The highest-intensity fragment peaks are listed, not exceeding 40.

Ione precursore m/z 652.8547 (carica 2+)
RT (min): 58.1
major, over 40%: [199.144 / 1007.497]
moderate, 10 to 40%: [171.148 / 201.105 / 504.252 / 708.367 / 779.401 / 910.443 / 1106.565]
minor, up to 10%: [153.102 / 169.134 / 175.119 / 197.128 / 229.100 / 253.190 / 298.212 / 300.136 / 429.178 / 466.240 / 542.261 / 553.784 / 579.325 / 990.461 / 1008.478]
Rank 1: VVVPMAELYQR
Probability: 99%
Competing matches: n/a
PTMs: none; Formula: C59H97N15O16S; Calculated monoisotopic mass: 1303.6958 Da; Precursor mass error: -0.8 ppm; Explained intensity: 96%; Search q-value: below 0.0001; Species: Sordaria macrospora; Order not shown by the fragments: Y9-Q10
Fragment annotation: {"y1+": 175.119, "y3+": 466.240, "y4+": 579.325, "y5+": 708.367, "y6+": 779.401, "y7+": 910.443, "y8+": 1007.497, "y8++": 504.252, "y9+": 1106.565, "y9++": 553.784, "b2+": 199.144, "b3+": 298.212, "y8-NH3+": 990.461, "a2+": 171.148, "int(VP-CO)": 169.134, "int(VP)": 197.128, "int(PM-CO)": 201.105, "int(PM)": 229.100, "int(PMA)": 300.136, "int(PMAE)": 429.178, "int(PMAEL)": 542.261}

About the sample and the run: The sample under study is from Sordaria macrospora. Sample conditions: strain: R19027 (wild type); genotype: wild type; genome: PRJNA391581; material: mycelium; time: 7 days; medium: BMM liquid medium; method: trypsin digestion, pH 8. Protease for the digest: trypsin.